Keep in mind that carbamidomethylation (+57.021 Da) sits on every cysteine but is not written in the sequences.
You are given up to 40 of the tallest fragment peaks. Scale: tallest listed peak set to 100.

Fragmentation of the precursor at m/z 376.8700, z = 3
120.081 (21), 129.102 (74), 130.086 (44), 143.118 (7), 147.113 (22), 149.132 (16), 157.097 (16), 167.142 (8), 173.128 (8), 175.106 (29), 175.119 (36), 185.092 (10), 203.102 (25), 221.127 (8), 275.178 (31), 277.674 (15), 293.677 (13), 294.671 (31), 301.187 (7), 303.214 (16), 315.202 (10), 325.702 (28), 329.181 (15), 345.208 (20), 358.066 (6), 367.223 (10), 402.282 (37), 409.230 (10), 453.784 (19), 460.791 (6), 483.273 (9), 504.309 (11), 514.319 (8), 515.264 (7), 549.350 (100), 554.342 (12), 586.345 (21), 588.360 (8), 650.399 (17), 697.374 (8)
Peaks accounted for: y_1 +K at 147.113, y_5 at 697.374, y_8 2+ +GM(ox)K at 515.264, b_2 +VG at 157.097, y_1-NH3 at 130.086, y_8-CH4SO 2+ at 483.273, a_2 at 129.102
Candidates, best first:
1. VGM(ox)KHYHLK (high)
Modified residues: oxidation on M3; Chemical formula: C51H81N15O12S; Calculated monoisotopic mass: 1127.5910 Da; Precursor mass error: -2.5 ppm; Share of listed intensity explained: 23%; Bonds covered: 4 of 8; Taxon: Homo sapiens; Order taken from the database: M3-K4, H5-L8

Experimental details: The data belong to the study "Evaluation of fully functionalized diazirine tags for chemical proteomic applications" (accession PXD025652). The sample comes from Homo sapiens. Enzyme: trypsin. Acquisition: HCD on Orbitrap Fusion Lumos.